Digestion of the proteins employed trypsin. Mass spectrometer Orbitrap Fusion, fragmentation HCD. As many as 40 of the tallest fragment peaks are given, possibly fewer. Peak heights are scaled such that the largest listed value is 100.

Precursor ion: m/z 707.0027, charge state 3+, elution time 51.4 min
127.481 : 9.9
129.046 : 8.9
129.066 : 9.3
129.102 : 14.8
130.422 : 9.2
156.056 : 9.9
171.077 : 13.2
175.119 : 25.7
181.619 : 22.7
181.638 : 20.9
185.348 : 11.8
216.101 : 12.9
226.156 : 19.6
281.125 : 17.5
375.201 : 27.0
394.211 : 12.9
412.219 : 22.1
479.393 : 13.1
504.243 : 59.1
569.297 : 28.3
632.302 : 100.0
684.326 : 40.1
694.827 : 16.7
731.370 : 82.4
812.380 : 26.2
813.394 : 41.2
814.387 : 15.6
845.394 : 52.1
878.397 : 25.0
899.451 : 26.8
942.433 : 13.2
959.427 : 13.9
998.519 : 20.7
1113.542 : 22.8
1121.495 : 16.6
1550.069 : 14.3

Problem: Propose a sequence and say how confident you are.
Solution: GASTLPKDEVDQM[+15.9949]VQEAER
Certainty: 99%

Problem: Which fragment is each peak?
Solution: 175.119 [y1]; 375.201 [y3]; 504.243 [y4]; 632.302 [y5]; 731.370 [y6]; 878.397 [y7]; 1121.495 [y9]; 845.394 [y14^2]; 129.066 [b2]; 216.101 [b3]; 899.451 [b9]; 998.519 [b10]; 1113.542 [b11]; 694.827 [b13^2]; 813.394 [y14-CH4SO^2]; 412.219 [b5-H2O]; 226.156 [internal PK]; 569.297 [internal PKDEV]; 684.326 [internal PKDEVD]

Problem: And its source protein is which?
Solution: Heat shock 70 kDa protein 6, chloroplastic (HSP70-6, Q9STW6), residues 574 to 592 (other genes whose proteins hold it: 1).

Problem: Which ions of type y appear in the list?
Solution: y1, y3, y4, y5, y6, y7, y9 and y14.